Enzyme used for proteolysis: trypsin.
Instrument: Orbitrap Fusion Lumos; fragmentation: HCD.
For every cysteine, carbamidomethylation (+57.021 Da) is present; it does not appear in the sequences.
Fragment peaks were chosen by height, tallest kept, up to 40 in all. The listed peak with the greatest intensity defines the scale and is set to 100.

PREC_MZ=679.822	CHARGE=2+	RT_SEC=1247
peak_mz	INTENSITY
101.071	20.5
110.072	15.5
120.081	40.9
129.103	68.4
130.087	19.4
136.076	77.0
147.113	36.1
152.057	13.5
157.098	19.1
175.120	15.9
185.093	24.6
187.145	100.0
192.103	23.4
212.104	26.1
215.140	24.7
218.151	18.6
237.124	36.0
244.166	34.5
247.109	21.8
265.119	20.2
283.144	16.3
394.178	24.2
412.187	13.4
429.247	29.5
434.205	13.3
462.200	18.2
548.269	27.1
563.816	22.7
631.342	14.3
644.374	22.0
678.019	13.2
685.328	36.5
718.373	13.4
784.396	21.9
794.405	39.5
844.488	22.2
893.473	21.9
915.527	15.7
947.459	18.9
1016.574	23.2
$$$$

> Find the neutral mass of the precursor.
The calculation (m/z − 1.00728) × 2 returns 1357.629 Da.

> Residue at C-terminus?
Lysine (K)

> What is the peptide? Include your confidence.
YTFYVHTDANK
Conf.: 99%
Close rivals: none

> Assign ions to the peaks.
110.07: Imm-H
120.08: Imm-F
129.10: y1-H2O
130.09: y1-NH3
136.08: Imm-Y
147.11: y1
237.12: a2
247.11: b2-H2O
265.12: b2
394.18: b3-H2O
412.19: b3
548.27: y5
685.33: y6
784.40: y7
947.46: y8

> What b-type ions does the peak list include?
b2 and b3.

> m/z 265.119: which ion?
m/z 265.119: b2, the first 2 residues (YT), charge 1+.